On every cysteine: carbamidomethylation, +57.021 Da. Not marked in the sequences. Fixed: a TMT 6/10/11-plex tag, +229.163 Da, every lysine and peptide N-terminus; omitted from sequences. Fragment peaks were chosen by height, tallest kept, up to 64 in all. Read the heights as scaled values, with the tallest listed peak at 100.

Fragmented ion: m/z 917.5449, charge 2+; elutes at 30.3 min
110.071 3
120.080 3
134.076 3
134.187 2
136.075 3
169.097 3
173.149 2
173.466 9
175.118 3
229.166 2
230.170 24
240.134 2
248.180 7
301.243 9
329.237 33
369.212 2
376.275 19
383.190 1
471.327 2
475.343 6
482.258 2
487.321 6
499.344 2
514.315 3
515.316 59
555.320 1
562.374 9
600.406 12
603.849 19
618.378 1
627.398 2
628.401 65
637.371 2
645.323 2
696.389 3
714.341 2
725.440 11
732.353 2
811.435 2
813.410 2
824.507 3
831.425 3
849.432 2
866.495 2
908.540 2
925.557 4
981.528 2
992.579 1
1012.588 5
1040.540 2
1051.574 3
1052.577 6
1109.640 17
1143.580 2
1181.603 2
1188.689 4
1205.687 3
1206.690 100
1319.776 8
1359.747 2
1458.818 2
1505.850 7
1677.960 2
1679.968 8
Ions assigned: 376.275 is y1; 475.343 is y2; 562.374 is y3; 725.440 is y4; 824.507 is y5; 925.557 is y6; 1012.588 is y7; 555.320 is y8^2; 1206.690 is y9; 603.849 is y9^2; 1319.776 is y10; 1505.850 is y11; 329.237 is b1; 515.316 is b2; 628.401 is b3; 1359.747 is b10; 1458.818 is b11; 1188.689 is y9-18; 992.579 is b7-18; 301.243 is a1; 487.321 is a2; 600.406 is a3; 908.540 is p-18^2; 383.190 is internal PPST; 482.258 is internal PPSTV; 645.323 is internal PPSTVY; 136.075 is immonium Y; 230.170 is tag ion
Candidate: VWLPPSTVYSVK, probability 99%
Chemical formula: C83[13C]8H142N16[15N]2O21 | Calculated mass: 1833.0806 Da | Protein match: P-type Na(+) transporter (CTHT_0030720, G0S451) | Location: 393-404 | Organism: Chaetomium thermophilum | Precursor neutral mass: 1833.075 Da | Order not shown by the fragments: none

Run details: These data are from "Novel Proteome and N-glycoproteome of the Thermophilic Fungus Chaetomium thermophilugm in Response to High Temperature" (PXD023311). The origin of the sample is Thermochaetoides thermophila. Conditions of this sample: strain: CGMCC 3.17990; material: mycelium; medium: CCM medium; time: 3 days growth; temperature: 30, 50 and 55 °C mixed in one TMT set; fraction: 16. Protease for the digest: trypsin. Fragmentation was carried out by HCD, with Q Exactive Plus as the instrument.